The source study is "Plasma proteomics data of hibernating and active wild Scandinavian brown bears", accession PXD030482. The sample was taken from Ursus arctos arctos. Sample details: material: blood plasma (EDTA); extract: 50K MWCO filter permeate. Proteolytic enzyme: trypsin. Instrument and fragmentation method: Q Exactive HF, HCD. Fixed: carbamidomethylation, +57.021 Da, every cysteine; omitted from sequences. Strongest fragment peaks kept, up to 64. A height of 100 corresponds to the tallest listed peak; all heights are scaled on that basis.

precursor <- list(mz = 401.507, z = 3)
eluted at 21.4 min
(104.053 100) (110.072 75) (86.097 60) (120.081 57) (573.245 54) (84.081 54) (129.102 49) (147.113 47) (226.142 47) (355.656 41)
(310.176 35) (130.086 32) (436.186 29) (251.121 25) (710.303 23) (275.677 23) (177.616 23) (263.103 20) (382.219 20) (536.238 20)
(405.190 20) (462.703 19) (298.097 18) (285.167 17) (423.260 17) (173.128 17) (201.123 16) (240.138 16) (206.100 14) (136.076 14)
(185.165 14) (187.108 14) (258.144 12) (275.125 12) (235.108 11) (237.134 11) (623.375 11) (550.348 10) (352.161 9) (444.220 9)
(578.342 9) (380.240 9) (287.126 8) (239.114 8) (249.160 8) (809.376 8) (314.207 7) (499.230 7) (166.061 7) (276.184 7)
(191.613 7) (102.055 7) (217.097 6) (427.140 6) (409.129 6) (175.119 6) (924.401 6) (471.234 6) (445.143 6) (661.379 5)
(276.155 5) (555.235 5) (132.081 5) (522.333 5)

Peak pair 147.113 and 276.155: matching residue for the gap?
For a gap of 129.042, the match is glutamate (E), with residue mass 129.043.

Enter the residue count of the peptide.
Residues: 9.

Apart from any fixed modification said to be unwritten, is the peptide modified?
Negative.

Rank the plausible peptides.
{"MFDVHHCEK": 0.99}

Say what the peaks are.
- imm. M, 104.053
- imm. H, 110.072
- imm. F, 120.081
- y4, 573.245
- imm. K-NH3, 84.081
- y1-H2O, 129.102
- y1, 147.113
- y5^2+, 355.656
- y1-NH3, 130.086
- y3, 436.186
- a2, 251.121
- y5, 710.303
- FD internal, 263.103
- y8^2+, 536.238
- y6^2+, 405.190
- y7^2+, 462.703
- HC internal, 298.097
- y2-H2O, 258.144
- HH internal, 275.125
- FD-CO internal, 235.108
- VH internal, 237.134
- DVH internal, 352.161
- y4^2+, 287.126
- y6, 809.376
- FDVH internal, 499.230
- imm. E, 102.055
- HCE internal, 427.140
- HCE-H2O internal, 409.129
- y7, 924.401
- y2, 276.155
- y4-H2O, 555.235